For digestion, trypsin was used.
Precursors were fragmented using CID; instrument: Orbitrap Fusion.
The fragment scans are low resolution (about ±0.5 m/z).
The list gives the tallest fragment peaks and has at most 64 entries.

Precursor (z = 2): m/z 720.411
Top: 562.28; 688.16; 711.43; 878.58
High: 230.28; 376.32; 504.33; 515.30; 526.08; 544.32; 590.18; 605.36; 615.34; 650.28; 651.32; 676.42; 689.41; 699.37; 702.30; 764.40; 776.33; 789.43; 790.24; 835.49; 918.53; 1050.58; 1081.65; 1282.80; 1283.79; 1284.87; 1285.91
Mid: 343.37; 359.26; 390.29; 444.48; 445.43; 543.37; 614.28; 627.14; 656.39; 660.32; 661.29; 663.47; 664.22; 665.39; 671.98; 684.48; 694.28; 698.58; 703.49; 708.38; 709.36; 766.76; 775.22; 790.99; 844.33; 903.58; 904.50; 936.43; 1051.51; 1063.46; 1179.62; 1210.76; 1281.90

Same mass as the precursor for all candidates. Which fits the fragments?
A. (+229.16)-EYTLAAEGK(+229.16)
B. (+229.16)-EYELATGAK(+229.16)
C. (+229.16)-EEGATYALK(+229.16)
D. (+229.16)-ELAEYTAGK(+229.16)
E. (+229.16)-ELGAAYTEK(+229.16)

Answer: B
For the b and y ions, the match counts are 6 for A, 12 for B, 3 for C, 9 for D and 3 for E.

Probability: 0.99
Peak labels: b1 or y1-NH3 359.26; y1 376.32; y3 504.33; y4 605.36; b3 651.32; y5 676.42; precursor-H2O++ 711.43; b4 764.40; y6 789.43; b5 835.49; y7 918.53; b6 936.43; y8 1081.65